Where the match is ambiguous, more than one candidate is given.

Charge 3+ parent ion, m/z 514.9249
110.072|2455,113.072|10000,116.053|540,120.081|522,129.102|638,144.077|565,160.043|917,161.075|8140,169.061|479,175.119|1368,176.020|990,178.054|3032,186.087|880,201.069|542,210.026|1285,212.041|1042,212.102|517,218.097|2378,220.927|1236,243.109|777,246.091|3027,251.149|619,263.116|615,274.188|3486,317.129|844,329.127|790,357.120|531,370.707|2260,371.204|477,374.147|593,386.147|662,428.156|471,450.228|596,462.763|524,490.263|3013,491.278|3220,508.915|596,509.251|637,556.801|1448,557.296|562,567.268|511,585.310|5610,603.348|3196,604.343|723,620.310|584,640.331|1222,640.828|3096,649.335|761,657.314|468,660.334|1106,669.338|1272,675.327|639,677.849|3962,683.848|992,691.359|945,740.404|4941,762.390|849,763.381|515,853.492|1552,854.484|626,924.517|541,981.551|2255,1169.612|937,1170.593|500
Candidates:
* (cam)-MGQGMGAIHLSEVR, probability 80%
* M(cam)GQGMGAIHLSEVR, probability 10%
These differ only in where the modification sits.
Fragment assignments (top candidate): 175.119 (y1), 274.188 (y2), 490.263 (y4), 603.348 (y5), 740.404 (y6), 370.707 (y6²⁺), 853.492 (y7), 462.763 (y8²⁺), 981.551 (y9), 491.278 (y9²⁺), 556.801 (y10²⁺), 1169.612 (y11), 585.310 (y11²⁺), 649.335 (y12²⁺), 677.849 (y13²⁺), 246.091 (b2), 374.147 (b3), 640.331 (y12-H2O²⁺), 640.828 (y12-NH3²⁺), 669.338 (y13-NH3²⁺), 357.120 (b3-NH3), 161.075 (a1), 218.097 (a2), 508.915 (p-H2O³⁺), 509.251 (p-NH3³⁺), 186.087 (GQ internal), 243.109 (GQG internal), 251.149 (IH internal), 317.129 (QGM internal), 110.072 (H immonium)

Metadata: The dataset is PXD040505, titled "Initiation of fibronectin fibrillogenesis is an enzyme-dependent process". The sample was taken from Homo sapiens. Enzymatic digestion was performed using trypsin. MS2 fragmentation method: HCD.